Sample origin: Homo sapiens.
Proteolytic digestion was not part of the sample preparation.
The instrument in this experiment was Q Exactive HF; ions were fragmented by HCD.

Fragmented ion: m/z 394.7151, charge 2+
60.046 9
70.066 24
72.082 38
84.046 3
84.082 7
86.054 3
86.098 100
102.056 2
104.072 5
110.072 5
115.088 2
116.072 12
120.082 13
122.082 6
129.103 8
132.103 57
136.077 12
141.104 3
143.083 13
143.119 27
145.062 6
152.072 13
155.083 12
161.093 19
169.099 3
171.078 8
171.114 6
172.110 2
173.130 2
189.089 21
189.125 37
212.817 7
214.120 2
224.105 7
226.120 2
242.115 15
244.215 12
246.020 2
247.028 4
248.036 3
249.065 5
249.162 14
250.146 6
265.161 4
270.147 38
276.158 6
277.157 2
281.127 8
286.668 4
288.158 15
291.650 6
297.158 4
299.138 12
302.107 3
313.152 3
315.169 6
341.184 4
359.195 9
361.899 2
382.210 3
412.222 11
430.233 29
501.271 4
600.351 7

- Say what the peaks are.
  m/z 132.103: y1
m/z 189.125: y2
m/z 276.158: y3
m/z 430.233: y5
m/z 501.271: y6
m/z 189.089: b2
m/z 288.158: b3
m/z 359.195: b4
m/z 171.114: y2-H2O
m/z 315.169: y4-H2O
m/z 412.222: y5-H2O
m/z 171.078: b2-H2O
m/z 270.147: b3-H2O
m/z 341.184: b4-H2O
m/z 60.046: a1
m/z 161.093: a2
m/z 141.104: internal AP-CO
m/z 145.062: internal GS
m/z 155.083: internal PG
m/z 169.099: internal AP
m/z 224.105: internal PGS-H2O
m/z 226.120: internal APG
m/z 242.115: internal PGS
m/z 299.138: internal PGSG
m/z 313.152: internal APGS
m/z 70.066: immonium P
m/z 72.082: immonium V
m/z 86.098: immonium L/I
m/z 277.157: y3 isotope

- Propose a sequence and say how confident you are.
  1. STVAPGSGL	95%

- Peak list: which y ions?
  y1, y2, y3, y5 and y6.

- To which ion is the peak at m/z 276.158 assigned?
  m/z 276.158, ion y3, the last 3 residues (SGL), charge 1+.